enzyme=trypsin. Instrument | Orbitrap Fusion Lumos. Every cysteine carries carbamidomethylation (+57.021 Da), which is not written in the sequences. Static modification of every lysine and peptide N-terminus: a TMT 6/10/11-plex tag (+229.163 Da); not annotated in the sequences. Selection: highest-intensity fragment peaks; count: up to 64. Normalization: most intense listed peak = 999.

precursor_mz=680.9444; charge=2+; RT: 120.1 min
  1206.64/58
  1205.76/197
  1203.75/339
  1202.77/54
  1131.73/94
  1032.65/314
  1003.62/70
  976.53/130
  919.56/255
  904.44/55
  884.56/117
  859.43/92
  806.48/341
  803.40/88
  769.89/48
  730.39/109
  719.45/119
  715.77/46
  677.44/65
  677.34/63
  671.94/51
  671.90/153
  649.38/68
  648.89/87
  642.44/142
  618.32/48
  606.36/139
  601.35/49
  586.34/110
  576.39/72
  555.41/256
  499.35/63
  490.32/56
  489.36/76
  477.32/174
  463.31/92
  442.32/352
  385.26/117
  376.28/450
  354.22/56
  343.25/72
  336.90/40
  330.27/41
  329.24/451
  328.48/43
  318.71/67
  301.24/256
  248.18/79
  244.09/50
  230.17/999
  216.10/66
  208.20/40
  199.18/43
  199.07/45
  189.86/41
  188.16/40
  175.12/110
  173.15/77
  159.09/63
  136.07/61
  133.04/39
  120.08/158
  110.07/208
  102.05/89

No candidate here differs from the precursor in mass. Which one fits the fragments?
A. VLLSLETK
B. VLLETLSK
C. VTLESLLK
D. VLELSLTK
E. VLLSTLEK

The answer is VLLSLETK, option A.

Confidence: 99%
Fragment ions: Imm-E 102.05 | tag ion 230.17 | a1+ 301.24 | b1+ 329.24 | y1+ 376.28 | b2+ 442.32 | y2+ 477.32 | b3+ 555.41 | y3+ 606.36 | b4+ 642.44 | precursor-H2O++ 671.94 | y4+ 719.45 | y5+ 806.48 | b6+ 884.56 | y6+ 919.56 | y7+ 1032.65